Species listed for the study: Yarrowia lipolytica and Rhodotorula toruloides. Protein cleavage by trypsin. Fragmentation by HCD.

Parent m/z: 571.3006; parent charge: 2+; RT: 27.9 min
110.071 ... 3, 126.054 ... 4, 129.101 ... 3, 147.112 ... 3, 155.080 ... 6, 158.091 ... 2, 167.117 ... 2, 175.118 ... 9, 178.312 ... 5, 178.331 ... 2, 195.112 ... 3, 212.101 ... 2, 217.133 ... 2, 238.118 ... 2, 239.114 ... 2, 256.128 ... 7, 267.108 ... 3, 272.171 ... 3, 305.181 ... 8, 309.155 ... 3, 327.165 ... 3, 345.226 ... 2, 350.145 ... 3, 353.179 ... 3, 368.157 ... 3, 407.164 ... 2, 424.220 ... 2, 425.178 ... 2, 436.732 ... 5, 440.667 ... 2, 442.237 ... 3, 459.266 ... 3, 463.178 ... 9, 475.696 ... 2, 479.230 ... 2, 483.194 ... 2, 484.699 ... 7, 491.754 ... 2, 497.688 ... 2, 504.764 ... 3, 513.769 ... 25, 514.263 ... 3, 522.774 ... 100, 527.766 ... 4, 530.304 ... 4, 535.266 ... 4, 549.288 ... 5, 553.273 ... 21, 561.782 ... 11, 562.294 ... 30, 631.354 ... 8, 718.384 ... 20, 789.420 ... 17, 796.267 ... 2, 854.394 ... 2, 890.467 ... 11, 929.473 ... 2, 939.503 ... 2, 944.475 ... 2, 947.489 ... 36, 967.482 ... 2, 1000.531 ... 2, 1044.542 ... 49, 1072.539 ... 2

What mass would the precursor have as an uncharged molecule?
By the relation M = (m/z − 1.00728) × 2, M is 1140.587 Da.

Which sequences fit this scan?
PPGTASTANGIR
Confidence: 99%

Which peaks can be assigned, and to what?
155.080  internal PG
158.091  y1-NH3+
167.117  a2+
175.118  y1+
195.112  b2+
238.118  internal PGT-H2O
256.128  internal PGT
327.165  internal PGTA
345.226  y3+
353.179  b4+
424.220  b5+
436.732  y9-H2O++
442.237  y4-NH3+
459.266  y4+
513.769  y11-H2O++
514.263  y11-NH3++
522.774  y11++
530.304  y5+
562.294  precursor-H2O++
631.354  y6+
718.384  y7+
789.420  y8+
854.394  b10+
890.467  y9+
929.473  y10-H2O+
947.489  y10+
967.482  b11+
1044.542  y11+

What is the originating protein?
BY PROTMAP: gi|647401328|emb|CDR47500.1| RHTO0S14e04324g1_1 [Rhodosporidium toruloides] (FGENESH: predicted gene_2.675, A0A0K3CAS6, Rhodotorula toruloides), residues 186 to 197.

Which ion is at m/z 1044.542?
m/z 1044.542 corresponds to y11+, i.e. the last 11 residues (PGTASTANGIR), charge 1+.